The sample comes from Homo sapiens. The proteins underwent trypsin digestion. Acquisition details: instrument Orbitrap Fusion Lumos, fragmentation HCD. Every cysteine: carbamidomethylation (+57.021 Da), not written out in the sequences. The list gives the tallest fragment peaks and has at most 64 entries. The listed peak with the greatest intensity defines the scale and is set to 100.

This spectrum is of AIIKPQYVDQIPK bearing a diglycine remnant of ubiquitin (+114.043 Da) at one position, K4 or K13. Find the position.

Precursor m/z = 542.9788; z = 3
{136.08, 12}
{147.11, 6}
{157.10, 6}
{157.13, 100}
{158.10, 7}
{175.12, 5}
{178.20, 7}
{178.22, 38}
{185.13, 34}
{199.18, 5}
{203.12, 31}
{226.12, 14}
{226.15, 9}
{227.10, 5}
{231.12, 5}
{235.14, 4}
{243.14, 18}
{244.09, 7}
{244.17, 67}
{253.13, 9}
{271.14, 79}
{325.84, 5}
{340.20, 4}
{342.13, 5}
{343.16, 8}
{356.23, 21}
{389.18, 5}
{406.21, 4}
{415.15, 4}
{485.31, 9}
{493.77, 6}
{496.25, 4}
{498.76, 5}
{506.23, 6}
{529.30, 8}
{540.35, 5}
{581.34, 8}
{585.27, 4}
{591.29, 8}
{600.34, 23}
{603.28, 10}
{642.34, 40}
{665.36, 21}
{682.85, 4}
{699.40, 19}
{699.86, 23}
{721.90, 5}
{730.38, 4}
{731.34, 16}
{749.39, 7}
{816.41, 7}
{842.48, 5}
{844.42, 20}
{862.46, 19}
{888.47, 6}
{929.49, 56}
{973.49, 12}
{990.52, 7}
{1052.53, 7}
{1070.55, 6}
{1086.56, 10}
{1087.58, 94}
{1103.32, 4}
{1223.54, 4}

y2 at 244.17, y5 at 600.34 and y9 at 1087.58: consistent with K4, not with K13. Site = K4; peptide = AIIK[GG]PQYVDQIPK.

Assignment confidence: almost certain
Labelled peaks:
- Y immonium, 136.08
- y1, 147.11
- a2, 157.13
- b2, 185.13
- int(PQ), 226.12
- y2-H2O, 226.15
- int(DQ), 244.09
- y2, 244.17
- int(K[GG]P), 340.20
- int(VDQ), 343.16
- int(IK[GG]), 356.23
- int(PQY), 389.18
- y4, 485.31
- int(QYVD), 506.23
- b4, 540.35
- int(IK[GG]PQ), 581.34
- y5, 600.34
- int(PQYVD), 603.28
- y10++, 665.36
- y6, 699.40
- y11++, 721.90
- int(PQYVDQ), 731.34
- y7, 862.46
- y8-NH3, 973.49
- y8, 990.52
- y9-NH3, 1070.55
- y9, 1087.58